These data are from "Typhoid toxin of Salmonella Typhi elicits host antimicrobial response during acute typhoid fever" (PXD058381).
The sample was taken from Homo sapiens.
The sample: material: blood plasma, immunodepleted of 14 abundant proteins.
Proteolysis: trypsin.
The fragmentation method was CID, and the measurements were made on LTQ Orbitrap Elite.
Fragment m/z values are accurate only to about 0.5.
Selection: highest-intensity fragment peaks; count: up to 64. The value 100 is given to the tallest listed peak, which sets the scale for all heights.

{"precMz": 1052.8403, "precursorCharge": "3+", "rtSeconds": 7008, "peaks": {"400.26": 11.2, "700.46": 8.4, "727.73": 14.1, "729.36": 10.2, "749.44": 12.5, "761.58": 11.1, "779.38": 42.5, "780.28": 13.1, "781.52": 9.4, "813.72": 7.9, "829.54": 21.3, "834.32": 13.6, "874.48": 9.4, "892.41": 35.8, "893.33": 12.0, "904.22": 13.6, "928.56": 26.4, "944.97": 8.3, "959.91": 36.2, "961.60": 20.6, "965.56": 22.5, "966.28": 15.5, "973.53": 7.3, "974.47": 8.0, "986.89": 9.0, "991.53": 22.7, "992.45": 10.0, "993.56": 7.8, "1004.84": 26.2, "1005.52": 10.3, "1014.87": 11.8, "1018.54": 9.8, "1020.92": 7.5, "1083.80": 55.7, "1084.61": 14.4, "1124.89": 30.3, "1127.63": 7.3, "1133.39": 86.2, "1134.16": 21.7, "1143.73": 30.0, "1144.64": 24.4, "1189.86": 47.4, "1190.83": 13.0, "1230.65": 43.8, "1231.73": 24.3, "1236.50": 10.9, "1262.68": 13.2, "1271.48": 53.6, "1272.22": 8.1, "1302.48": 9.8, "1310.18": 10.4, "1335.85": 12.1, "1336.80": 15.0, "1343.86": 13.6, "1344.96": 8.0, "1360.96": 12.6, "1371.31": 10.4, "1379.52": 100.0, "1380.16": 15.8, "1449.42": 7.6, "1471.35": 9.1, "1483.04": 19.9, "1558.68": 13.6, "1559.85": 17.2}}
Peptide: DFHSEYIVSASNFTSQLSSQVEQFLHR [firm, 99%]
Modifications: none | Theoretical neutral mass: 3155.4948 Da | Precursor error: +1.3 ppm | Intensity explained: 65% | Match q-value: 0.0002 | Organism: Homo sapiens
Explained peaks:
400.26  b3+
700.46  y5+
749.44  b13++
779.38  b6+
780.28  b6+ M+1
829.54  y6+
874.48  b7-H2O+
892.41  b7+
893.33  b7+ M+1
904.22  y15++
928.56  y7+
965.56  y25+++
973.53  b8-H2O+
991.53  b8+
992.45  b8+ M+1
1004.84  y17++
1014.87  y26+++
1083.80  y19++
1133.39  y20++
1143.73  y9+
1144.64  y9+ M+1
1189.86  y21++
1230.65  y10+
1231.73  y10+ M+1
1236.50  b11+
1271.48  y22++
1335.85  y23++
1343.86  y11+
1344.96  y11+ M+1
1379.52  y24++